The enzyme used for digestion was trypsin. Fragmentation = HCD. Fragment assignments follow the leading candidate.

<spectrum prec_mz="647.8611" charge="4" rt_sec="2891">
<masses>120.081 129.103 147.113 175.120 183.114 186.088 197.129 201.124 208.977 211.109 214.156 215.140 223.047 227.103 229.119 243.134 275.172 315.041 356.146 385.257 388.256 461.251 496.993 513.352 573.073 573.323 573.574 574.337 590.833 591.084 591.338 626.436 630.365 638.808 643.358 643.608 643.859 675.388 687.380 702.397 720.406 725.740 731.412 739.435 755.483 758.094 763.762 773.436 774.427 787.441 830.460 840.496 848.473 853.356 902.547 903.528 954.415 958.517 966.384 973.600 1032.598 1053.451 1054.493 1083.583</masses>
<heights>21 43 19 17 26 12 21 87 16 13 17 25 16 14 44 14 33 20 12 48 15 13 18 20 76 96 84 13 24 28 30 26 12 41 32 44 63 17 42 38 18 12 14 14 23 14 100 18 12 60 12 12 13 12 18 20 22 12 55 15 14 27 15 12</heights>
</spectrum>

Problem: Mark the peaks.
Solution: 175.120 is y1 +R, 385.257 is y3 +PL, 513.352 is y4 +K, 626.436 is y5 +L, 755.483 is y6 +E, 902.547 is y7 +F, 973.600 is y8 +A, 675.388 is y11^2 +TFQ, 739.435 is y12^2 +K, 903.528 is y15^2 +TQV, 731.412 is y18^3 +EEK, 763.762 is y19^3 +P, 573.073 is y19^4, 787.441 is y20^3 +A, 590.833 is y20^4, 229.119 is b2 +EV, 211.109 is b2-18, 201.124 is a2, 643.358 is precursor-18^4, 643.608 is precursor-17^4, 356.146 is internal-PEE, 120.081 is immonium F, 573.323 is y19^4+i, 573.574 is y19^4+2i, 591.084 is y20^4+i, 591.338 is y20^4+2i, 643.859 is precursor-17^4+i

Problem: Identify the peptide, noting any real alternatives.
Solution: EVAPEEKTQVKTFQAFELKPLR
Probability correct: 99%
Other contenders: nothing close